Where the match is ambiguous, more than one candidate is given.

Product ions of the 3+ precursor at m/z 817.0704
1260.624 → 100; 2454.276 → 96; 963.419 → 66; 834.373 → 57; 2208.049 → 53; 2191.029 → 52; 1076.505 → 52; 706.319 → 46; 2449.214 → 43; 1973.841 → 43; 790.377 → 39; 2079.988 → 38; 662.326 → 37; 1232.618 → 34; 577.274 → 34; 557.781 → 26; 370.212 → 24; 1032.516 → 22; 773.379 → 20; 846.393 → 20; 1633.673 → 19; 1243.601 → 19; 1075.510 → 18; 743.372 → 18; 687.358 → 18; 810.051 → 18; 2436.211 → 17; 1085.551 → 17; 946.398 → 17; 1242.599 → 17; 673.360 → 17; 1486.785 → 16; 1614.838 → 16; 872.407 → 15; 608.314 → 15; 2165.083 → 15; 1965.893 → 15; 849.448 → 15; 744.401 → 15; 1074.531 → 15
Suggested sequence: LQQLFNHTMFILEQEE(-h2o)YQR
Est. probability: 0.75
Close rivals: LQQLFNHTMFILEQE(-h2o)EYQR [0.10]; something unlisted [0.15]
The site of the modification is ambiguous.
Peak labels (first sequence):
1260.624 → 100 b10; 2454.276 → 96 ?; 963.419 → 66 y7; 834.373 → 57 y6; 2208.049 → 53 y17; 2191.029 → 52 y17-NH3; 1076.505 → 52 y8; 706.319 → 46 y5; 2449.214 → 43 precursor; 1973.841 → 43 ?; 790.377 → 39 ?; 2079.988 → 38 y16; 662.326 → 37 ?; 1232.618 → 34 ?; 577.274 → 34 y4; 557.781 → 26 ?; 370.212 → 24 b3; 1032.516 → 22 ?; 773.379 → 20 ?; 846.393 → 20 ?; 1633.673 → 19 ?; 1243.601 → 19 b10-NH3; 1075.510 → 18 ?; 743.372 → 18 ?; 687.358 → 18 b11^2; 810.051 → 18 ?; 2436.211 → 17 ?; 1085.551 → 17 ?; 946.398 → 17 y7-NH3; 1242.599 → 17 b10-H2O; 673.360 → 17 ?; 1486.785 → 16 b12; 1614.838 → 16 ?; 872.407 → 15 ?; 608.314 → 15 ?; 2165.083 → 15 ?; 1965.893 → 15 ?; 849.448 → 15 ?; 744.401 → 15 b6; 1074.531 → 15 ?

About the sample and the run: Sampled organism(s): Mus musculus. Experimental condition: material: bone marrow myeloma cells; treatment: immunoprecipitation with anti-YBX1 antibody; extract: YBX1 immunoprecipitate, in-gel trypsin digest. Digest: trypsin. The mass spectrometer used was Q Exactive HF, with CID as the fragmentation method.